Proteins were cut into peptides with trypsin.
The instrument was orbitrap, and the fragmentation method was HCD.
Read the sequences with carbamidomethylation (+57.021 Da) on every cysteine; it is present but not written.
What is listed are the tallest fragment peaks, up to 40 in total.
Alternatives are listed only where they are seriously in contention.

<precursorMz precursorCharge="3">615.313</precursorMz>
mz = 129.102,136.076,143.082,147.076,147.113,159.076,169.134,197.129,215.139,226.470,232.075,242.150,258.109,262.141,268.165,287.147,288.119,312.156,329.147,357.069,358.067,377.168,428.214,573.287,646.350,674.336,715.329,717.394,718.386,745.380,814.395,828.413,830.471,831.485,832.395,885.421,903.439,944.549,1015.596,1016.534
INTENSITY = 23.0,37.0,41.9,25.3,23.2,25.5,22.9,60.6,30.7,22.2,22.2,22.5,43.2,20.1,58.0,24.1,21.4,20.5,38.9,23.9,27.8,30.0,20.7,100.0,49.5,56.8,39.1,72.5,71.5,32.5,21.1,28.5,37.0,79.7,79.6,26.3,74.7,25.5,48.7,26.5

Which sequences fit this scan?
AADAVSEALLASATPVDDK - confident, 99%

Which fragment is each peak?
573.287: y(5) | 832.395: y(8) | 903.439: y(9) | 197.129: int(PV) | 674.336: y(6) | 258.109: b(3) | 143.082: b(2) | 715.329: b(8) | 329.147: b(4) | 745.380: y(7) | 377.168: y(3) | 828.413: b(9) | 1016.534: y(10) | 885.421: y(9)-H2O | 159.076: int(AS) | 287.147: y(5)++ | 147.113: y(1) | 129.102: y(1)-H2O | 169.134: int(PV-CO) | 288.119: int(SEA) | 814.395: y(8)-H2O | 428.214: b(5) | 312.156: int(PVD) | 262.141: y(2)

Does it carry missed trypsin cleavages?
None.

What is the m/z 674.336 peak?
The peak at m/z 674.336 is assigned to y(6), which represents the last 6 residues (TPVDDK), charge 1+.